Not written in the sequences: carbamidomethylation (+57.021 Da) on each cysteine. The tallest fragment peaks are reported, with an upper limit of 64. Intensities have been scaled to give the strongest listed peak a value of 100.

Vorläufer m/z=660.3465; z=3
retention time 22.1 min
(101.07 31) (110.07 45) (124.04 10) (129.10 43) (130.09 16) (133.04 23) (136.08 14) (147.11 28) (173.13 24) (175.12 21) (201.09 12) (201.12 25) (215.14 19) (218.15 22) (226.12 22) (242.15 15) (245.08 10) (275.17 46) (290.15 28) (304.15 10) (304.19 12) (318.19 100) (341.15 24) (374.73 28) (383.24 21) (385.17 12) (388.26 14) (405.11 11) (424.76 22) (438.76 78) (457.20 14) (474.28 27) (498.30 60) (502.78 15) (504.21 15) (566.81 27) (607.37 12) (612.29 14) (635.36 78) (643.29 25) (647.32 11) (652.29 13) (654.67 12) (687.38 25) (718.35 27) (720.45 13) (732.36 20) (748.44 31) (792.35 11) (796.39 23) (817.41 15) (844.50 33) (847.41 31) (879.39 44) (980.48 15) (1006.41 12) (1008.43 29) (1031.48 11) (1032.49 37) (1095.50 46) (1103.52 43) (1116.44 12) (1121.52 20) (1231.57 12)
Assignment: REIVHLQAGQCGNQIGAK [near certain]
Monoisotopic mass: 1978.0167 Da
Precursor mass error: +0.5 ppm
Explained intensity: 61%
Observed mass: 1978.018 Da
Annotated peaks: Q immonium at 101.07, H immonium at 110.07, y1-H2O at 129.10, y1-NH3 at 130.09, C(cam) immonium at 133.04, y1 at 147.11, y2-NH3 at 201.12, y2 at 218.15, int. LQ at 242.15, y3 at 275.17, b5(2+) at 318.19, b6(2+) at 374.73, y4 at 388.26, b7(2+) at 438.76, b8(2+) at 474.28, b4 at 498.30, b9(2+) at 502.78, b10(2+) at 566.81, a5 at 607.37, b5 at 635.36, p-NH3(3+) at 654.67, y7 at 687.38, a6 at 720.45, b13(2+) at 732.36, b6 at 748.44, b14(2+) at 796.39, y8 at 847.41, y10 at 1032.49, y11 at 1103.52, y12 at 1231.57

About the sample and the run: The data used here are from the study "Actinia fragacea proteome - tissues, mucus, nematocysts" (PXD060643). Derived from Actinia fragacea. Conditions of this sample: extract: SDT buffer protein extract, trypsin digest. Protein cleavage by trypsin. Which instrument and fragmentation? Q Exactive HF and HCD.